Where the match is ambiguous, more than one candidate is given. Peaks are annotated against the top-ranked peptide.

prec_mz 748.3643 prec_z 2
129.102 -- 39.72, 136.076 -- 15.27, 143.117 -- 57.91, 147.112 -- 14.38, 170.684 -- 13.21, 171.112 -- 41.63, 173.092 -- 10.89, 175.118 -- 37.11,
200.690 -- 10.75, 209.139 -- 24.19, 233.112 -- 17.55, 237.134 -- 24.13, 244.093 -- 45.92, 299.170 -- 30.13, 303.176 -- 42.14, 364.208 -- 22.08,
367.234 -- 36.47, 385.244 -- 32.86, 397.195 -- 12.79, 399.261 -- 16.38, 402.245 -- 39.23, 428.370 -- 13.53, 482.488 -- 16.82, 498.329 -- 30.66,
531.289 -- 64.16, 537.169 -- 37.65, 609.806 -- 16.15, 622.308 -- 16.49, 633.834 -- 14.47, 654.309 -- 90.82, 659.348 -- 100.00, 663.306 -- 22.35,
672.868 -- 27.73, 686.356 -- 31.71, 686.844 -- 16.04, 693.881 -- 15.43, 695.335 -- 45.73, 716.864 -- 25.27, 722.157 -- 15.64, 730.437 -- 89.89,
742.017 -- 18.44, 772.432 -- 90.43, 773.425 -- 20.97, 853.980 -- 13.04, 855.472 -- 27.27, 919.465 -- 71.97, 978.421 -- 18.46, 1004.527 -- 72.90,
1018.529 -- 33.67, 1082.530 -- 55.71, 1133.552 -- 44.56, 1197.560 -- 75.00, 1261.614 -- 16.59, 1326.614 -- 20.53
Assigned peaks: immonium Y = 136.076, a2 = 143.117, b2 = 171.112, y1 = 175.118, internal-QD = 244.093, b3 = 299.170, y2 = 303.176, y3 = 402.245, y4 = 531.289, y10-H2O++ = 654.309, y5 = 659.348, y10++ = 663.306, y6 = 772.432, y7-CH4SO = 855.472, y7 = 919.465, y8-CH4SO = 1018.529, y8 = 1082.530, y9-CH4SO = 1133.552, y9 = 1197.560, y10-CH4SO = 1261.614
Proposed sequence: AVQDYM(ox)LQEVQR
Probability correct: 0.50
Other candidates: AVQDYM(ox)IQEVQR (0.50)

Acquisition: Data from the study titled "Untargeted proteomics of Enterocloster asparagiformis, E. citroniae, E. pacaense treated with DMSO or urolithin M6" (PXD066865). The sample: material: cell lysate; treatment: vehicle (DMSO); time: 4 h. Protease used: trypsin. Acquired on Orbitrap Fusion.